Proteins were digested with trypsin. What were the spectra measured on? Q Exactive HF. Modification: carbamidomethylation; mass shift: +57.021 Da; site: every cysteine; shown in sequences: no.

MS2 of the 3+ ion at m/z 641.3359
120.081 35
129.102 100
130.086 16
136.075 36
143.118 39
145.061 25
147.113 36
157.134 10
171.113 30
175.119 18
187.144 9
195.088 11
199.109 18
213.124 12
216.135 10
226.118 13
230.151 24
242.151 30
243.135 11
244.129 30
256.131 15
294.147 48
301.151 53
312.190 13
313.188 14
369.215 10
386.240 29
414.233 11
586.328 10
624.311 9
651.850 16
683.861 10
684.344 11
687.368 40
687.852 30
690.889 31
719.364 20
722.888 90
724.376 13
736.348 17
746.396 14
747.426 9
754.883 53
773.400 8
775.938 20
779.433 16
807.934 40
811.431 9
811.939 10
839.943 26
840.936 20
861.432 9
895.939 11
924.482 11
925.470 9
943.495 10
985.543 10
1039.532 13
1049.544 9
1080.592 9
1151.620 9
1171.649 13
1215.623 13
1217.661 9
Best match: SGVGIAAMSVM(+15.99)RPELIM(+15.99)K
Estimated probability: 70%
Next best: SGVGIAAM(+15.99)SVMRPELIM(+15.99)K, probability 25%
Same sequence; the site is what is uncertain.
Neutral mass: 1920.986 Da
Ion assignments (top candidate): y1-18 at 129.102 | y1-17 at 130.086 | b2 at 145.061 | y1 at 147.113 | a3 at 216.135 | b3-18 at 226.118 | y2-64 at 230.151 | int GIA at 242.151 | b3 at 244.129 | y2 at 294.147 | b4 at 301.151 | int GIAA at 313.188 | a5 at 386.240 | b5 at 414.233 | y11-64^2 at 651.850 | y11^2 at 683.861 | y12-64^2 at 687.368 | y12^2 at 719.364 | y13-64^2 at 722.888 | y13^2 at 754.883 | y14-64^2 at 779.433 | y14^2 at 811.431 | y14^2 13C at 811.939 | y15^2 at 839.943 | y8 at 1049.544 | y10-64 at 1171.649 | y10-18 at 1217.661